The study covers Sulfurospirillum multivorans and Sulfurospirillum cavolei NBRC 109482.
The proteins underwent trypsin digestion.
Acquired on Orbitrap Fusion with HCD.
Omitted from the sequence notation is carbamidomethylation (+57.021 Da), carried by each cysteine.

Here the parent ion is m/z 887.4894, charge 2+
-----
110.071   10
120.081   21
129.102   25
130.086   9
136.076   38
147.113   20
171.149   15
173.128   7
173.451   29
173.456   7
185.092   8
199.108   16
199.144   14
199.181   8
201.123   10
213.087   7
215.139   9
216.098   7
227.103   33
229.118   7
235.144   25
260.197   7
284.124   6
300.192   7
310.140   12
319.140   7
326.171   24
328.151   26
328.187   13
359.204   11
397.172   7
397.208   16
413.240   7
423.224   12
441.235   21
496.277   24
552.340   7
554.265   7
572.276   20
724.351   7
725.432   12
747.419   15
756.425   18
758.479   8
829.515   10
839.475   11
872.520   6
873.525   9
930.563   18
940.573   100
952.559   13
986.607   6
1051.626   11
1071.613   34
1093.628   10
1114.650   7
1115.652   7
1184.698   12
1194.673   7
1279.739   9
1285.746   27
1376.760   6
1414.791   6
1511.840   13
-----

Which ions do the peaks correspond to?
y1-H2O at 129.102 | y1-NH3 at 130.086 | Y immonium at 136.076 | y1 at 147.113 | a2 at 235.144 | internal-PET-H2O at 310.140 | internal-VPE at 326.171 | internal-PET at 328.151 | internal-PETL at 441.235 | internal-PVLIE at 552.340 | b5-H2O at 572.276 | y13-H2O 2+ at 747.419 | y13 2+ at 756.425 | y8 at 940.573 | y9 at 1071.613 | y10 at 1184.698 | y11 at 1285.746 | y12 at 1414.791 | y13 at 1511.840

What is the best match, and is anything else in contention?
YVPETLMPVLIELEK
Confidence in the match: 0.98

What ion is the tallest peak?
mz=940.573; ion=y8; description=the last 8 residues (PVLIELEK), charge 1+

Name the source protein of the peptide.
Tryptophan synthase beta chain (trpB1, A0AA86AKF3, Sulfurospirillum multivorans), residues 24 to 38.